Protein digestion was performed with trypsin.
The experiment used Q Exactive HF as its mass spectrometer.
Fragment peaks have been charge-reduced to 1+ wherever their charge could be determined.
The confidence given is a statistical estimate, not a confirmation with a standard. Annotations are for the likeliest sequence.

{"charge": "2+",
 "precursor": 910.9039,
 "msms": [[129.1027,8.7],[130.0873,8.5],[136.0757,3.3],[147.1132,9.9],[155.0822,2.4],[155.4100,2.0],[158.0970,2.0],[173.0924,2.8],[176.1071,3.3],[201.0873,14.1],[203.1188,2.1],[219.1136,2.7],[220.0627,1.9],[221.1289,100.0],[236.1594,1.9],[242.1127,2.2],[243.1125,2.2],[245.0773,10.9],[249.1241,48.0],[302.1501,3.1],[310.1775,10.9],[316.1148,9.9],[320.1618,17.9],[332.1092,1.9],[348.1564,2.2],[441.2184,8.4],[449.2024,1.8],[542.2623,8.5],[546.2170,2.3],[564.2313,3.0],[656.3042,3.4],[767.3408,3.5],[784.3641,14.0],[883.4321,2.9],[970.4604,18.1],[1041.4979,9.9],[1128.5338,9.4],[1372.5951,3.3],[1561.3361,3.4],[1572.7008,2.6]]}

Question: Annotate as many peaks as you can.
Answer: 147.1132 = y1, 310.1775 = y2, 441.2184 = y3, 542.2623 = y4, 656.3042 = y5, 784.3641 = y6, 883.4321 = y7, 970.4604 = y8, 1041.4979 = y9, 1128.5338 = y10, 1372.5951 = y12, 1572.7008 = y14, 249.1241 = b2, 320.1618 = b3, 449.2024 = b4, 564.2313 = b5, 129.1027 = y1-H2O, 130.0873 = y1-NH3, 767.3408 = y6-NH3, 302.1501 = b3-H2O, 546.2170 = b5-H2O, 221.1289 = a2, 173.0924 = internal AE-CO, 201.0873 = internal AE, 219.1136 = internal FA, 245.0773 = internal ED, 316.1148 = internal AED, 332.1092 = internal DES, 348.1564 = internal FAE, 136.0757 = Imm-Y

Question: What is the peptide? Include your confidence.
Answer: TFAEDESASVQNTMYK (0.99)

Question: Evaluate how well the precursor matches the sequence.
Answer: Theoretical m/z = 910.9040, thus error = -0.1 ppm.

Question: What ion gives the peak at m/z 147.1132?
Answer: m/z 147.1132: y1, the last residue (K), charge 1+.